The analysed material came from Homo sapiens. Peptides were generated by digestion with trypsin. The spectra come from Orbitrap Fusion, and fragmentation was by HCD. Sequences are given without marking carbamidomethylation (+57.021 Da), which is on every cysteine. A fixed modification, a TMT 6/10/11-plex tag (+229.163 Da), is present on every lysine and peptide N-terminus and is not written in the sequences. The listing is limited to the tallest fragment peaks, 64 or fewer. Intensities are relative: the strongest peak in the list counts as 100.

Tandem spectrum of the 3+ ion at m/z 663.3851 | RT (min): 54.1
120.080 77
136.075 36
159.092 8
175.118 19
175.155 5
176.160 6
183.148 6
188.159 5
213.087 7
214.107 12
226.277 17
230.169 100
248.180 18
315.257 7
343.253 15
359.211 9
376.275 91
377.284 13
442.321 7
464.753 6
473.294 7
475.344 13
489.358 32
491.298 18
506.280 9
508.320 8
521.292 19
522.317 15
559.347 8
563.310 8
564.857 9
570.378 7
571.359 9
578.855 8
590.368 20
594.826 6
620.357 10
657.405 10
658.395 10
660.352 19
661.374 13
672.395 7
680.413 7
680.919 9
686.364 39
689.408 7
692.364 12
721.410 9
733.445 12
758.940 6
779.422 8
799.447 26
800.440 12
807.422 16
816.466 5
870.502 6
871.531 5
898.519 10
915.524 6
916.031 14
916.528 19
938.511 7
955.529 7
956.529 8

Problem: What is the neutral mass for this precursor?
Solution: Evaluating 3 × (m/z − 1.00728) gives 1987.133 Da.

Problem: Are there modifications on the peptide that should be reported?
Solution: The answer is no.

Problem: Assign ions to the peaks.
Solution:
- whole tag, 230.169
- y1, 376.275
- b4, 686.364
- y2, 489.358
- b5, 799.447
- b1, 343.253
- b6, 898.519
- b7 M+1, 956.529
- b7, 955.529
- a1, 315.257
- b7-NH3, 938.511

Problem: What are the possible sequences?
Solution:
- LNNDLVGSTENLLK [0.99]

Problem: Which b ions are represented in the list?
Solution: b1, b4, b5, b6 and b7.

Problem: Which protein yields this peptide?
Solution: Macoilin (MACO1, Q8N5G2), residues 298 to 311.

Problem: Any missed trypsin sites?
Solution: Zero missed sites.